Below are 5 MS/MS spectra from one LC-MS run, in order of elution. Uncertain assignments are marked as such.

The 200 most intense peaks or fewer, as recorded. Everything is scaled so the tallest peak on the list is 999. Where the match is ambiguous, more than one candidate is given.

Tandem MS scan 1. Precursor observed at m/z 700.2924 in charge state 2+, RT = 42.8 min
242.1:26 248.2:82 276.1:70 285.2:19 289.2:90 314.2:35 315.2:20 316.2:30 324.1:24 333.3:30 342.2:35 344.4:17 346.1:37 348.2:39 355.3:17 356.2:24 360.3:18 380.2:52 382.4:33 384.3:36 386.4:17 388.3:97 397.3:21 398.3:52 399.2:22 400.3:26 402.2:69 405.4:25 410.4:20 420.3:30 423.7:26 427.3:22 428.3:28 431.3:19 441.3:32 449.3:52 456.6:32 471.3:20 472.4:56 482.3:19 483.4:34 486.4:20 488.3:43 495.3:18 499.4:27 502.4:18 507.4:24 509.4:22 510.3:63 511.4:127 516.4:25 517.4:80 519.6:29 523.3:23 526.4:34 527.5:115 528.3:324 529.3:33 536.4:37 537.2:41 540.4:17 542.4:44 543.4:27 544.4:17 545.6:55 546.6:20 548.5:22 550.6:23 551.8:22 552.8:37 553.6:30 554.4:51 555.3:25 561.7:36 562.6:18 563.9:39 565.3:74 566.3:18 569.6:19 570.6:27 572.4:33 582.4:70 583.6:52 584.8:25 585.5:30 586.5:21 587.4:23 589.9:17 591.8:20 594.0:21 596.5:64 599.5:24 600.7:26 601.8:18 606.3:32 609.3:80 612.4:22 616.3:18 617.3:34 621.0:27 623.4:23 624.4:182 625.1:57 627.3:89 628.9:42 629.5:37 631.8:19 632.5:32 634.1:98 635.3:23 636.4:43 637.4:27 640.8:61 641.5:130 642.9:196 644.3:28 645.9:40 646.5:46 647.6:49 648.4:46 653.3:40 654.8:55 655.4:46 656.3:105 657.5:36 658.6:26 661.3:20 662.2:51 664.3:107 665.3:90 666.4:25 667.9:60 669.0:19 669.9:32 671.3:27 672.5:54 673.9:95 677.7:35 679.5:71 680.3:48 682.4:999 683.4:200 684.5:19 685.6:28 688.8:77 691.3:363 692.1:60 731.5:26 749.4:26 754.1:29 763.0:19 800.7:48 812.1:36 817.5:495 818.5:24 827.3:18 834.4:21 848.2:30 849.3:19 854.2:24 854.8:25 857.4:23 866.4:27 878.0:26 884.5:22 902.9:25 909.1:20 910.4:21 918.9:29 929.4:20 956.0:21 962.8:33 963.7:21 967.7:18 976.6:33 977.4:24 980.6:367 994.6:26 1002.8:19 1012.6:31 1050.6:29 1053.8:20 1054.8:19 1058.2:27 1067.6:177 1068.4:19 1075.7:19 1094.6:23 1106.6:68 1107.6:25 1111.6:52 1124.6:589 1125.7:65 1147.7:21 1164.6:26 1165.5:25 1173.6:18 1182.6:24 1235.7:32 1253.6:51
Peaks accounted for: 1124.6 y11, 817.5 y8, 980.6 y9, 691.3 precursor-H2O^2, 642.9 y12^2, 1067.6 y10, 388.3 y4, 289.2 y3, 248.2 a2, 517.4 y5, 565.3 b5-H2O, 276.1 b2, 402.2 b4-H2O, 1125.7 y11 iso1, 1253.6 b12, 316.2 b3-NH3, 499.4 y5-H2O, 818.5 y8 iso1, 1068.4 y10 iso1
Hits:
  N(deam)C(cam)GSYNGEEVAAK: 99%
PTMs: deamidation on N1 and carbamidomethylation on C2 | Monoisotopic mass: 1398.5722 Da | Intensity explained: 27% | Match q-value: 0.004 | Protein match: Large ribosomal subunit protein bL32 (rpmF, A6QFY1) | Neutral mass: 1398.570 Da

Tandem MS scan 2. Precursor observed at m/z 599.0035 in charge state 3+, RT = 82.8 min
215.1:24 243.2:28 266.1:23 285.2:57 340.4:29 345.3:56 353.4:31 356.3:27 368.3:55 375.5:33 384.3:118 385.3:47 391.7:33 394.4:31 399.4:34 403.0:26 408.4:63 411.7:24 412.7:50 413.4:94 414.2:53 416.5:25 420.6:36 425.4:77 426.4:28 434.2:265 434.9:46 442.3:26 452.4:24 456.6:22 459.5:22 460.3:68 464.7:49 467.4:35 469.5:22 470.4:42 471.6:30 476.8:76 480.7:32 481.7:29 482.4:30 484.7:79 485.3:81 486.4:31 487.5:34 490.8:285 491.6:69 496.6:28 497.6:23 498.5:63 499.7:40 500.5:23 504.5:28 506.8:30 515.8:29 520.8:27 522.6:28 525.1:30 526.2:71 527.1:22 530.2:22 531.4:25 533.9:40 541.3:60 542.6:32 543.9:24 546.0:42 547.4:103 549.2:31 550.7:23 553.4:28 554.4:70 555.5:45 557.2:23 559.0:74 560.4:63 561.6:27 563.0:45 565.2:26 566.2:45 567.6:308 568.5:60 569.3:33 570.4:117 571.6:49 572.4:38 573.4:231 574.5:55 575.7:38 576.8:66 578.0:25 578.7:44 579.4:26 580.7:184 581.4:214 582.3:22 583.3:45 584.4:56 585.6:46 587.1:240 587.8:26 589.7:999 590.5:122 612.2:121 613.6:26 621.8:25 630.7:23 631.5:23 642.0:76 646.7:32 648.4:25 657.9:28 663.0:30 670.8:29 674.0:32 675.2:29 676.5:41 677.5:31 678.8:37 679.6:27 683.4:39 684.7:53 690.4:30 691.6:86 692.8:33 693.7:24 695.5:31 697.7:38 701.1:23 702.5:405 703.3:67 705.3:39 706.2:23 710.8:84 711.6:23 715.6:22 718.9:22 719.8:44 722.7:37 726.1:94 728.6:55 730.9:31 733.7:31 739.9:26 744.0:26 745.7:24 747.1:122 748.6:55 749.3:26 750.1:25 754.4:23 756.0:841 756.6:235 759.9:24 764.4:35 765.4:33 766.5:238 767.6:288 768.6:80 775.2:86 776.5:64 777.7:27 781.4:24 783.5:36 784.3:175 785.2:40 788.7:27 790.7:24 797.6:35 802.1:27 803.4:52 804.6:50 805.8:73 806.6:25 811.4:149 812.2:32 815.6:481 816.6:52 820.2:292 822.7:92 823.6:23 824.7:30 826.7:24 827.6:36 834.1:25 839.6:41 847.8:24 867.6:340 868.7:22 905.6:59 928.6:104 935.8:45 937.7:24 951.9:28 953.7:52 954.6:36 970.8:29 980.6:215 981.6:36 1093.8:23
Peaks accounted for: 756.0 y13^2, 815.6 y7, 702.5 y6, 867.6 b7, 820.2 y14^2, 767.6 b13-H2O^2, 490.8 b8^2, 434.2 b7^2, 573.4 y5, 980.6 b8, 747.1 y13-H2O^2, 612.2 b10^2, 570.4 b4, 928.6 y8, 547.4 b9^2, 726.1 b12^2, 691.6 y12^2, 460.3 y4, 285.2 b2, 345.3 y3, 574.5 y5 iso1, 816.6 y7 iso1, 981.6 b8 iso1, 868.7 b7 iso1
Hits:
  (cam)-VQERPTVIIELDTPK: 80%
  another sequence or form: 20%
Neutral mass: 1793.989 Da

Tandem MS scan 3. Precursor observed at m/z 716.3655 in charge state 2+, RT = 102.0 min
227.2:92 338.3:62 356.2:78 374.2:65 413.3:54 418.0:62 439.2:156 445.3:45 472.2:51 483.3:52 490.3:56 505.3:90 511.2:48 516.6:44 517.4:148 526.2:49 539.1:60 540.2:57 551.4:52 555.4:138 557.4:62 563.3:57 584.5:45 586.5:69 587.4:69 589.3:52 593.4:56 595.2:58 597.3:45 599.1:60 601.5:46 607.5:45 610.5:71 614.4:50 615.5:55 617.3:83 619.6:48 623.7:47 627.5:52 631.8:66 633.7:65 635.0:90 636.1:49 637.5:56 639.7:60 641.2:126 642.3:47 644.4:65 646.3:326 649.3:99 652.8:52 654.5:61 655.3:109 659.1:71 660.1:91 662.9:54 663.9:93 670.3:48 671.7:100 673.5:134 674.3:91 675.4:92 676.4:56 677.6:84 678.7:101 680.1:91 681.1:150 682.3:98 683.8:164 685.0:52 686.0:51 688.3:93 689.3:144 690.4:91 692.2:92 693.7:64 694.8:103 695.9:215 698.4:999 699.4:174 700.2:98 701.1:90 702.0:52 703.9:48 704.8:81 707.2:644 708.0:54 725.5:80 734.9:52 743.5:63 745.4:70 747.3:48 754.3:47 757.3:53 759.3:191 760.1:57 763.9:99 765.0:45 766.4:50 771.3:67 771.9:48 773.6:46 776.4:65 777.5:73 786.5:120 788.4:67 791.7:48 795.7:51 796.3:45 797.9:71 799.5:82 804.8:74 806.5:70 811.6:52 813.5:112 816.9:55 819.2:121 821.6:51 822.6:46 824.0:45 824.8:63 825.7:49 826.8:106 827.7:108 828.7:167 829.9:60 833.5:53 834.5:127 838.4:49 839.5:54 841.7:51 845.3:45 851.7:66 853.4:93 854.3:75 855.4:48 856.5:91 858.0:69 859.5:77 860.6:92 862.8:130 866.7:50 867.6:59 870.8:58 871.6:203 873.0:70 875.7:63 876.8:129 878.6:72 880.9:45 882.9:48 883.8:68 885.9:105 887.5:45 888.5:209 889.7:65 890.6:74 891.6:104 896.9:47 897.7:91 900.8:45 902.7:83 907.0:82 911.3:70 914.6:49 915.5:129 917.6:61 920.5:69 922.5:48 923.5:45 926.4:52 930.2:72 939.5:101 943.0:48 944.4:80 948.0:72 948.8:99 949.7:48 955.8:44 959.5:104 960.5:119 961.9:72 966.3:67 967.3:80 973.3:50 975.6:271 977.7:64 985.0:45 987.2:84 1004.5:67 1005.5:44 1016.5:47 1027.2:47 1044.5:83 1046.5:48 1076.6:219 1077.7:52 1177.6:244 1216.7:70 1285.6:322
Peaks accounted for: 707.2 precursor-H2O^2, 646.3 y5, 1285.6 b11, 975.6 y8, 1177.6 y10, 1076.6 y9, 888.5 y7, 759.3 y6, 439.2 b4-H2O, 517.4 y4, 673.5 b6, 915.5 b8, 786.5 b7, 655.3 b6-H2O, 227.2 a2, 1044.5 b9, 356.2 b3, 338.3 b3-H2O, 1077.7 y9 iso1
Hits:
  (+26)-DLTTSEIEEQIK: 85%
  another sequence or form: 15%
PTMs: an acetaldehyde adduct on the N-terminus | Monoisotopic mass: 1430.7141 Da | Intensity explained: 20% | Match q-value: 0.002 | Protein match: Large ribosomal subunit protein uL29 (rpmC, P66172) | Neutral mass: 1430.716 Da

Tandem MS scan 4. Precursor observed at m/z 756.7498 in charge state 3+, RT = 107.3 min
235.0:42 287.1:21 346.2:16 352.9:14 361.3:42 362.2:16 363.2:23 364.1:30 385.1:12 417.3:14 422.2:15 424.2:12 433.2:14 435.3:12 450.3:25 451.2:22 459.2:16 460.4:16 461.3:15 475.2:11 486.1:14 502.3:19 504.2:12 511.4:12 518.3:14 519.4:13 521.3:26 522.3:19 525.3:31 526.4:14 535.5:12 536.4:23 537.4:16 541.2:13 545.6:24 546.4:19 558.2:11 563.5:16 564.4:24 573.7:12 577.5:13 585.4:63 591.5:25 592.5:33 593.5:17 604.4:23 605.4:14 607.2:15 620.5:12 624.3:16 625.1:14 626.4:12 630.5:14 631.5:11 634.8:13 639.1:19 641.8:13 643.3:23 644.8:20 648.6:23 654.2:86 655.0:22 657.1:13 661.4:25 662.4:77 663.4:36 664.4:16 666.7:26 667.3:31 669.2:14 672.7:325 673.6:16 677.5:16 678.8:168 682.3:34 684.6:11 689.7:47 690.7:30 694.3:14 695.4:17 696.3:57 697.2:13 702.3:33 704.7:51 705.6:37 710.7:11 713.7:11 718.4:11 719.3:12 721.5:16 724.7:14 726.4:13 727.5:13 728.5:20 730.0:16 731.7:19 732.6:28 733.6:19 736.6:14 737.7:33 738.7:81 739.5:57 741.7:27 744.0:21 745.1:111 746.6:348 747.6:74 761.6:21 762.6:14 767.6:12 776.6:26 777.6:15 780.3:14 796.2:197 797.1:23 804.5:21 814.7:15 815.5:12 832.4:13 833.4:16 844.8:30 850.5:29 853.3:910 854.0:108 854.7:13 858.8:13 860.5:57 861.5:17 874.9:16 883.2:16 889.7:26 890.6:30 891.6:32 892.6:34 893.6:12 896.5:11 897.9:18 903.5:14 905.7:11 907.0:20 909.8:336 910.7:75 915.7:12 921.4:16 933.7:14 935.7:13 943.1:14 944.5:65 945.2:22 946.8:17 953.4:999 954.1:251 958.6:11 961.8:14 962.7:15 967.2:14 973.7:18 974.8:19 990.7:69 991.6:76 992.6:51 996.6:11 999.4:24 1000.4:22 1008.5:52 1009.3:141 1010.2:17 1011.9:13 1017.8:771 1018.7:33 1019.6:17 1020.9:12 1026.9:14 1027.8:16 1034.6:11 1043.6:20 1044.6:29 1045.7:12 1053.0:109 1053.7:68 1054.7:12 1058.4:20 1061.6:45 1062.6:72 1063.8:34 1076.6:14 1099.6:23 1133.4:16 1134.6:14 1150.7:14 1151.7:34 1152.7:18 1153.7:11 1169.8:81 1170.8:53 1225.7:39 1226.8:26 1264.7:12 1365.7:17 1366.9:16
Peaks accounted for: 953.4 y18^2, 853.3 y16^2, 1017.8 y19^2, 746.6 y14^2, 909.8 y17^2, 796.2 y15^2, 678.8 y19^3, 654.2 y12^2, 1169.8 y11, 585.4 y11^2, 860.5 y8, 1170.8 y11 iso1, 1061.6 b20^2, 235.0 b2, 450.3 b4, 363.2 b3, 1099.6 b10, 761.6 y7, 861.5 y8 iso1
Hits:
  YAQSLN(deam)VNAHPVIVGPITFVK: 60%
  YAQSLNVN(deam)AHPVIVGPITFVK: 20%
  YAQ(deam)SLNVNAHPVIVGPITFVK: 15%
The site of the modification is ambiguous.
Protein match: 5-methyltetrahydropteroyltriglutamate--homocysteine methyltransferase (metE, A6QE38) | Neutral mass: 2267.228 Da

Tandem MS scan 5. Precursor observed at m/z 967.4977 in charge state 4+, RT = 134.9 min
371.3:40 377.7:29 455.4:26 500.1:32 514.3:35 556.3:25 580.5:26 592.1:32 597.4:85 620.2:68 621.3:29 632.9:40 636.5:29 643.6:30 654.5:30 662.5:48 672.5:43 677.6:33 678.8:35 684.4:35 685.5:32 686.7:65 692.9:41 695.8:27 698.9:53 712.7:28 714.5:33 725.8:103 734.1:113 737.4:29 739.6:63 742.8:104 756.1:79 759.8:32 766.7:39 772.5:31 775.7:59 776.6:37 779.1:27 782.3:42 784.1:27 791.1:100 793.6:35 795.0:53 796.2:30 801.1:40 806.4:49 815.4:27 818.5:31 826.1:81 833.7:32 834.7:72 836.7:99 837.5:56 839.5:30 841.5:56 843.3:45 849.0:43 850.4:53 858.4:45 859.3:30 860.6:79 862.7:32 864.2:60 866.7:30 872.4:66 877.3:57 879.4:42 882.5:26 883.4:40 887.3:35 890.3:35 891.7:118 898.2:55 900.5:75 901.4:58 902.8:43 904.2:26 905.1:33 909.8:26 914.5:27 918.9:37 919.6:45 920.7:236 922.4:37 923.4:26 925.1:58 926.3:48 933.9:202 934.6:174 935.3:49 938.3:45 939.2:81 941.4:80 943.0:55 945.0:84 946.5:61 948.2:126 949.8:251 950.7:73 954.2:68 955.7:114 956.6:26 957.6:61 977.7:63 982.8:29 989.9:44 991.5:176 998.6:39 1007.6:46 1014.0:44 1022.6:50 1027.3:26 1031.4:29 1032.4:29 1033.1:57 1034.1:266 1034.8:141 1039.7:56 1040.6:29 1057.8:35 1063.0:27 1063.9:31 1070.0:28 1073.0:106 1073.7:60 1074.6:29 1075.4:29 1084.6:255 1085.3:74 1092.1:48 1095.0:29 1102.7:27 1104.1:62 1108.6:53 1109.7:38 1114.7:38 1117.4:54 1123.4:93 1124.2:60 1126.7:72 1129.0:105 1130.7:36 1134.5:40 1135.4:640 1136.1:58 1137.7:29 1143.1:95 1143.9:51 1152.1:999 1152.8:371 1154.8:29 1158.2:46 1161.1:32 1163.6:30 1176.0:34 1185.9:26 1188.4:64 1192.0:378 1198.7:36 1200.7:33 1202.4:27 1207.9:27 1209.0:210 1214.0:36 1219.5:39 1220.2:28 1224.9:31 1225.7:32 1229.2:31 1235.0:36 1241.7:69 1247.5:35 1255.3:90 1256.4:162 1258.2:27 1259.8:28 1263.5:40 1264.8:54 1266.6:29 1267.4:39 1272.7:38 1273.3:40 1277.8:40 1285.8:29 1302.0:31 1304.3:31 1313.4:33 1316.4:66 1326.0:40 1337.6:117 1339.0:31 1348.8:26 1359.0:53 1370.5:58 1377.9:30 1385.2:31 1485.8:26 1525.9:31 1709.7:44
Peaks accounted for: 1135.4 y20^2, 1192.0 y21^2, 1034.1 y18^2, 1084.6 y19^2, 920.7 y16^2, 1256.4 y22^2, 948.2 b17-H2O^2, 1337.6 b12-H2O, 742.8 b13^2, 1241.7 b11, 843.3 b7
Hits:
  VTHFNDEATLLNEITTINPNEVVINDNISDNLKR at M+1: 90%
PTMs: none | Monoisotopic mass: 3864.9494 Da | Intensity explained: 18% | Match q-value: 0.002 | Protein match: DNA mismatch repair protein MutS (mutS, A6QGJ4) | Neutral mass: 3865.962 Da (M+1 peak)

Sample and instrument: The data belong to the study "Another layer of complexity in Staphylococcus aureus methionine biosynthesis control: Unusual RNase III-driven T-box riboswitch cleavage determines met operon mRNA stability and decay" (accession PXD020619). The sample analysed here came from Staphylococcus aureus subsp. aureus str. Newman. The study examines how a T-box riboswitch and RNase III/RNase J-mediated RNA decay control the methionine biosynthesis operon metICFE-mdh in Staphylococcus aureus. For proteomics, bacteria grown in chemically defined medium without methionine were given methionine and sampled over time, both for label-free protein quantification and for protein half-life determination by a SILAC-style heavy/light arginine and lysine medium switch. Digestion: trypsin. Dissociation method: CID. MS2 resolution: low (0.5 m/z tolerance).